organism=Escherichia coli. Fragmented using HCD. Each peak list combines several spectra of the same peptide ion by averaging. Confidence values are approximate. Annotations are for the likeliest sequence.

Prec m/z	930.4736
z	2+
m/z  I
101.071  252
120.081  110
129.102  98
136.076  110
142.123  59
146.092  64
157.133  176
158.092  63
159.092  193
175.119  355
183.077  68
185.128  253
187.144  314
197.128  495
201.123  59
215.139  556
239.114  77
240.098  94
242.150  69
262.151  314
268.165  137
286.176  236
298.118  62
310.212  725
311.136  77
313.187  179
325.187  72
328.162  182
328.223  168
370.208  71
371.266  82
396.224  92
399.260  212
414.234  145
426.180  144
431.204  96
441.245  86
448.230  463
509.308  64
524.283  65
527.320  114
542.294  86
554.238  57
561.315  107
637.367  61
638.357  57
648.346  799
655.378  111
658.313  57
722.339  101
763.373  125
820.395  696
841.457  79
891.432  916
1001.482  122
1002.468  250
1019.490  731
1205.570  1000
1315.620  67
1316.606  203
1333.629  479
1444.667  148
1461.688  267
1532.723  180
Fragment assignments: {"1205.570": "y10", "891.432": "y8", "648.346": "y5", "1019.490": "y9", "310.212": "b3-H2O", "820.395": "y7", "215.139": "b2", "197.128": "b2-H2O", "1333.629": "y11", "448.230": "y3", "175.119": "y1", "187.144": "a2", "262.151": "y2", "1461.688": "y12", "185.128": "int LA", "101.071": "immonium Q", "1002.468": "y9-NH3", "286.176": "int TLA", "399.260": "b4", "1316.606": "y11-NH3", "159.092": "immonium W", "328.162": "int AQQ", "1532.723": "y13", "313.187": "int LAQ", "157.133": "int LA-CO", "328.223": "b3", "1444.667": "y12-NH3", "414.234": "int TLAQ", "268.165": "int TLA-H2O", "763.373": "y6", "1001.482": "y9-H2O", "527.320": "b5", "655.378": "b6", "561.315": "y4", "722.339": "y12-H2O²⁺", "431.204": "y3-NH3", "441.245": "int LAQQ", "371.266": "a4", "841.457": "b7", "1315.620": "y11-H2O", "509.308": "b5-H2O", "158.092": "y1-NH3", "637.367": "b6-H2O", "201.123": "int SI", "658.313": "y11-H2O²⁺", "638.357": "b6-NH3"}
Call: ITLAQQWQAGDSIWSR [firm, 99%]
Chemical formula: C83H126N24O25 | Intensity explained: 89% | Source protein: Maltoporin (lamB, P02943) | Protein's organism: Escherichia coli